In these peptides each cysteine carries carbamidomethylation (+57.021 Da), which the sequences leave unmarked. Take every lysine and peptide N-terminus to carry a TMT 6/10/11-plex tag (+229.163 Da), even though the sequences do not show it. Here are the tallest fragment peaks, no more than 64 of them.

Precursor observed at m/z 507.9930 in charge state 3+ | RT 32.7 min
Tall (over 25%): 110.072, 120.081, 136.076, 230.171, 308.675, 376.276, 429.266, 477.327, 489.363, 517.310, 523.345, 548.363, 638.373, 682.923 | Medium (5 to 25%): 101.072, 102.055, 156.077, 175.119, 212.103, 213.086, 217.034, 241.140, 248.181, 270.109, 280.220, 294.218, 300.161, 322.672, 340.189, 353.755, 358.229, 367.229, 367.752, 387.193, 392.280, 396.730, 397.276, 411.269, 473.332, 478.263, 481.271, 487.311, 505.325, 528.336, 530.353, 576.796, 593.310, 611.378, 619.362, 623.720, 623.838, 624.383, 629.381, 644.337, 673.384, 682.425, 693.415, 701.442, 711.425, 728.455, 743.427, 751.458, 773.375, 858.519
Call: KFSPDLK
Posterior probability: 95%
Calculated monoisotopic mass: 1520.9535 Da
Cleavages seen: 5 of 6
Observed mass: 1520.957 Da
Order taken from the database: P4-D5
Peak identities: 120.081 [F immonium], 230.171 [whole tag], 294.218 [b(1)²⁺], 367.752 [b(2)²⁺], 376.276 [y(1)], 411.269 [b(3)²⁺], 489.363 [y(2)], 517.310 [b(5)²⁺], 701.442 [y(4)]

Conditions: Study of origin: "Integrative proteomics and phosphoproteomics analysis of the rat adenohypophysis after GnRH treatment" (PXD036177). The sample was obtained from Rattus norvegicus. Sample details: material: adenohypophysis; multiplexed conditions: negative control and GnRH (gonadorelin) treated. The protease used was trypsin. The peptide ions were fragmented by HCD; the mass spectrometer was Q Exactive HF.